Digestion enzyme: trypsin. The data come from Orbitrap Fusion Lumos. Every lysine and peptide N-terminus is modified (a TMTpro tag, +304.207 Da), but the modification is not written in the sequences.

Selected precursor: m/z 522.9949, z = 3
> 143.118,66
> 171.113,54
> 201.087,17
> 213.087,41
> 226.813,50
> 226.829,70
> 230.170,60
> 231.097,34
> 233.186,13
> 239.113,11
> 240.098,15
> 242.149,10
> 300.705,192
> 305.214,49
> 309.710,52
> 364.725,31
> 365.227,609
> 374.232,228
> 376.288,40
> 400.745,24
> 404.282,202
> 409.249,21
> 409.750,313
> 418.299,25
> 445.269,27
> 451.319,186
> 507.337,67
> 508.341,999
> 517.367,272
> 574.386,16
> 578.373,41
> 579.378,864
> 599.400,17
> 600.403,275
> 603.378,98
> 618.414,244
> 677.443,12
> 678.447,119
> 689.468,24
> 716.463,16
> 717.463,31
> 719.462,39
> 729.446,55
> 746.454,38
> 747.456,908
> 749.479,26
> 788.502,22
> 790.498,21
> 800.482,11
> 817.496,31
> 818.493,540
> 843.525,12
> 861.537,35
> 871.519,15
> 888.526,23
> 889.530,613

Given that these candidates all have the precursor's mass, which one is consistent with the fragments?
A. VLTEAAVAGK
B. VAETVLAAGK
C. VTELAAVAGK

A, which is VLTEAAVAGK. Ion matches (b and y): 11 for A, 4 for B and 9 for C.

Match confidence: 99%
Peaks accounted for: 143.12 [int AV-CO], 171.11 [int AV], 201.09 [int EA], 213.09 [int TE-H2O], 231.10 [int TE], 242.15 [int AAV], 305.21 [cleaved tag], 376.29 [a1], 404.28 [b1], 451.32 [y1], 508.34 [y2], 517.37 [b2], 579.38 [y3], 600.40 [b3-H2O], 618.41 [b3], 678.45 [y4], 719.46 [a4], 729.45 [b4-H2O], 747.46 [b4], 749.48 [y5], 790.50 [a5], 800.48 [b5-H2O], 818.49 [b5], 861.54 [a6], 871.52 [b6-H2O], 889.53 [b6]